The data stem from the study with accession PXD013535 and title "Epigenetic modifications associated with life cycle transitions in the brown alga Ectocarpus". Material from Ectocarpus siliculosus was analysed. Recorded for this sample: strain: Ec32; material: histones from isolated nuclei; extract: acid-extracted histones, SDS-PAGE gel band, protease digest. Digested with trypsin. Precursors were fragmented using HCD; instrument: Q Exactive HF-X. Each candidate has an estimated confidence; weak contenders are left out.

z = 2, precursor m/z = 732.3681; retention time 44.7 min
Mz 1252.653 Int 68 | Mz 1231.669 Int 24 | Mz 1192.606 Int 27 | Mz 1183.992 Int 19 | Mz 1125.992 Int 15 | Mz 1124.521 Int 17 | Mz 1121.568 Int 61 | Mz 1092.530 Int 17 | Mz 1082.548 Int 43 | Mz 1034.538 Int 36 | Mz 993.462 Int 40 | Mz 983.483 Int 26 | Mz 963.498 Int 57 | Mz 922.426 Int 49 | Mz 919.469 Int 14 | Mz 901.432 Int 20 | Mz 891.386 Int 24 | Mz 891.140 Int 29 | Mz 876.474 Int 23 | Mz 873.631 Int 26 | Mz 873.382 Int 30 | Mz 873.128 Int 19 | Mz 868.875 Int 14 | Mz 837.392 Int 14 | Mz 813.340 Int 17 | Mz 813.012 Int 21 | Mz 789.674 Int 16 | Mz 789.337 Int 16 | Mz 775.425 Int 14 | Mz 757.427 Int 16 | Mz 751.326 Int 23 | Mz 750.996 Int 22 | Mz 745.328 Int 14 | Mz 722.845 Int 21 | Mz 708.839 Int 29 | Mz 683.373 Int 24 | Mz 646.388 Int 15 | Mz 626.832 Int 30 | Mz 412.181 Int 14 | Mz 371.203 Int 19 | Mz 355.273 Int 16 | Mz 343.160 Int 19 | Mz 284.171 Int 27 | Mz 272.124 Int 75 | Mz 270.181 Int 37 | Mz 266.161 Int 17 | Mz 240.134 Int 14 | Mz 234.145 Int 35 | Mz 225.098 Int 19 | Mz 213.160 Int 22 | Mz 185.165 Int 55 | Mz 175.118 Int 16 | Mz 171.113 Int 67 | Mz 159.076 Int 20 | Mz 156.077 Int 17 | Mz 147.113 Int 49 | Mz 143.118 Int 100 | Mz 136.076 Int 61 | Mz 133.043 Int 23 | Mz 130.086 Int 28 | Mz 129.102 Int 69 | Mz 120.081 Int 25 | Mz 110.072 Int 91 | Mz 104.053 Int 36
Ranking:
* GDVASASTEADLTVK: 99%
PTMs: none | Matched intensity: 24% | Bonds covered: 7 of 14 | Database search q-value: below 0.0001 | From protein: Ribosomal protein L3 (Esi_0110_0046, D7FHR5) | Location: 322-336 | Organism: Ectocarpus siliculosus | Measured neutral mass: 1462.722 Da
Matched peaks: 129.102 y1-18 | 130.086 y1-17 | 147.113 y1 | 272.124 b3 | 343.160 b4 | 412.181 b5-18 | 775.425 y7 | 876.474 y8 | 963.498 y9 | 1034.538 y10 | 1121.568 y11 | 1192.606 y12
Likely co-fragmented peptide: VIGIVSERDYVSK (2+, m/z 732.91): 213.160 b2 | 234.145 y2 | 270.181 b3 | 983.483 y8 | 1082.548 y9 | 1231.669 b11 | 1252.653 y11